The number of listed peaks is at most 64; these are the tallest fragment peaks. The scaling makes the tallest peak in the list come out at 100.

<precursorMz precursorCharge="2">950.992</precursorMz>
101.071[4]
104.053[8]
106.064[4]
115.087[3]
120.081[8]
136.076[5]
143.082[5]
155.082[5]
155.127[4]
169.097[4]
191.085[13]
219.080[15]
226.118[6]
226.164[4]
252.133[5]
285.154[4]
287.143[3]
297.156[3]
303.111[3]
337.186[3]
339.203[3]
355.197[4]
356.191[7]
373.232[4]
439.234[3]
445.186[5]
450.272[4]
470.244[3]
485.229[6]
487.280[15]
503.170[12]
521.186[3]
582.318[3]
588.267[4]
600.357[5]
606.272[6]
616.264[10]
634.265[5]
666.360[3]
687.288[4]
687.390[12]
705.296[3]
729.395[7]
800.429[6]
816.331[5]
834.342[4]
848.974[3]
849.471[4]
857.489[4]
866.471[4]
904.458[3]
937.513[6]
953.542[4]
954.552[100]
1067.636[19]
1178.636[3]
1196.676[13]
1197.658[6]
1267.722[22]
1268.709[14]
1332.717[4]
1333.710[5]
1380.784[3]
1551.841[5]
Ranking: {"SMMGGGLAEIPGLSINFAK[Label:13C(6)15N(2)]": "99%"}
Molecular formula: C77[13C]6H137N19[15N]2O25S2 | Matched intensity: 69% | Cleavages seen: 14 of 18 | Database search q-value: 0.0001 | Protein's organism: Homo sapiens | Residues the ladder does not order: S1-M2, G12-L13
Explained peaks: imm. M (104.053); imm. F (120.081); int. PG (155.082); y1 (155.127); a2 (191.085); b2 (219.080); y2 (226.164); int. GGGL (285.154); int. MGGG (303.111); int. PGLS (355.197); y3 (373.232); y4-NH3 (470.244); y4 (487.280); b6-H2O (503.170); b6 (521.186); y5 (600.357); a7 (606.272); b7-H2O (616.264); b7 (634.265); b8-H2O (687.288); y6 (687.390); b8 (705.296); b9-H2O (816.331); b9 (834.342); y8 (857.489); y9-NH3 (937.513); y9 (954.552); y10 (1067.636); y11 (1196.676); y12 (1267.722); y13 (1380.784); y16 (1551.841)

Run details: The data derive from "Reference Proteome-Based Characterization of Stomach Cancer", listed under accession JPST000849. Sample from Homo sapiens. Peptides were generated by digestion with trypsin. For these measurements the instrument was Q Exactive and fragmentation was done by HCD.